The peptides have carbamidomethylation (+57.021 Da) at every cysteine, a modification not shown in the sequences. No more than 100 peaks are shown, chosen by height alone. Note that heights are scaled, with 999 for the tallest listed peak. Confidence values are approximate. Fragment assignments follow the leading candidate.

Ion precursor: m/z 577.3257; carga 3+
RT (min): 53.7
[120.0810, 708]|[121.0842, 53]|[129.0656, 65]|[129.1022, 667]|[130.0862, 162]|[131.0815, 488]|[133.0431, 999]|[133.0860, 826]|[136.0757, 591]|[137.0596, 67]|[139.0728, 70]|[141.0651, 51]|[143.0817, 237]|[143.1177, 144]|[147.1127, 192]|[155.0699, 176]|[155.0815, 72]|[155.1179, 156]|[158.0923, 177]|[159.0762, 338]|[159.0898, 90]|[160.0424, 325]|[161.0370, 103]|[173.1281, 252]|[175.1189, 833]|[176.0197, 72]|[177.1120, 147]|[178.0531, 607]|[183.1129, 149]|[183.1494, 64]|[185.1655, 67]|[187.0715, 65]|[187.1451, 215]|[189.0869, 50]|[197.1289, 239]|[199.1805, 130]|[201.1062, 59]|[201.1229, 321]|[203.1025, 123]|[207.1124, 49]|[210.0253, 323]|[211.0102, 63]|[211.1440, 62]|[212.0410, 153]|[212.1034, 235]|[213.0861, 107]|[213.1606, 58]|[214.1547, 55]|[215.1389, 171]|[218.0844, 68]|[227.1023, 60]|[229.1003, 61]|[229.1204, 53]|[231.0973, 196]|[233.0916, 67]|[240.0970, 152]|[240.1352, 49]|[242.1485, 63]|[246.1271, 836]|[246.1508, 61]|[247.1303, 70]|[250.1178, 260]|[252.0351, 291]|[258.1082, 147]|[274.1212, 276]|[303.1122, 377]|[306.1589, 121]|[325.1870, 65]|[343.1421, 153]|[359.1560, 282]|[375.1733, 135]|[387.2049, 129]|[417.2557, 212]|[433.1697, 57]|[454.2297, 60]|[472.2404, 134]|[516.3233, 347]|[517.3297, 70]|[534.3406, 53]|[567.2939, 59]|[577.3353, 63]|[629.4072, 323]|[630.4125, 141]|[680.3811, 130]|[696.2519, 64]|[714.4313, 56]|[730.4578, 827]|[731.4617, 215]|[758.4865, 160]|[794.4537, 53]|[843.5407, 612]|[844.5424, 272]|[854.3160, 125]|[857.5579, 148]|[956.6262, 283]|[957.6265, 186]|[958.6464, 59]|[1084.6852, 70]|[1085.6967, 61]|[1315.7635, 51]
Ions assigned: {"175.1189": "y1", "417.2557": "y3", "516.3233": "y4", "629.4072": "y5", "730.4578": "y6", "843.5407": "y7", "956.6262": "y8", "1084.6852": "y9", "714.4313": "y12 2+", "794.4537": "y13 2+", "143.0817": "b2", "303.1122": "b3", "158.0923": "y1-NH3", "359.1560": "internal TEQ", "472.2404": "internal ITEQ", "133.0431": "imm(C(cam))", "517.3297": "y4 M+1", "630.4125": "y5 M+1", "731.4617": "y6 M+1", "844.5424": "y7 M+1", "957.6265": "y8 M+1", "1085.6967": "y9 M+1"}
Matches:
1. AACITEQILTLVNKR - firm
Modifications: only the fixed ones
Precursor error: -0.2 ppm
Intensity explained: 33%
Bond coverage: 10 of 14
Measured neutral mass: 1728.955 Da

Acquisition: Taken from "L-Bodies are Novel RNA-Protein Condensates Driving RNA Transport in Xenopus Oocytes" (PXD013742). Sample species: Xenopus laevis. The study isolates L-bodies, RNA-protein condensates involved in RNA localization in Xenopus oocytes, and characterizes their proteome. Cross-linked stage II oocyte lysate was separated by size-exclusion chromatography, and void-volume fraction pools were immunoprecipitated with antibodies against an hnRNP protein or Staufen, or with control IgG, for LC-MS/MS. Sample details: material: oocyte lysate, cross-linked, size-exclusion void-volume fractions; time: stage II oocyte. Enzyme: trypsin. Instrument for these spectra: Q Exactive.